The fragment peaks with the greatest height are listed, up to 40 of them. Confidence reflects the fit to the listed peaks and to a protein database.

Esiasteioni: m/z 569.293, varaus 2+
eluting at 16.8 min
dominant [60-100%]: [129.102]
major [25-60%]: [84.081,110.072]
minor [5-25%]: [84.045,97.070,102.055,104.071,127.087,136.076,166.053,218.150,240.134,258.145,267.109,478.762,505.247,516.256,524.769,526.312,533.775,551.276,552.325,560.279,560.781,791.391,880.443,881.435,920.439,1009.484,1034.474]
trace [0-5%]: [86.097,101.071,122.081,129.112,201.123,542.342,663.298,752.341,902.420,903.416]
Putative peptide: KEKEEFEKA
Confidence in the match: very high
Competing matches: none
Elemental formula: C50H80N12O18
Theoretical neutral mass: 1136.5714 Da
Intensity explained: 46%
Cleavages seen: 6 of 8
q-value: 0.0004
Protein: U3 small nucleolar RNA-associated protein 6 homolog (UTP6, Q9NYH9)
Organism: Homo sapiens
Precursor neutral mass: 1136.571 Da
Residues whose order the peaks leave open: E4-F6
Matched peaks: 84.045 is imm(E-H2O), 84.081 is imm(K-NH3), 102.055 is imm(E), 201.123 is y2-NH3, 218.150 is y2, 240.134 is b2-H2O, 258.145 is b2, 505.247 is y8++, 516.256 is b8-NH3++, 524.769 is b8++, 560.781 is prec-NH3++, 752.341 is y6, 791.391 is b6, 880.443 is y7, 902.420 is b7-H2O, 903.416 is b7-NH3, 920.439 is b7, 1009.484 is y8

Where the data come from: Source species: Homo sapiens. The sample: strain: HMy2.C1R transfected with HLA-B*40:02; material: B lymphoblastoid cells; extract: HLA class I-bound peptides (W6/32 immunoaffinity, acid elution). Protease digestion: not performed. Fragmentation by HCD; spectra measured on Q Exactive.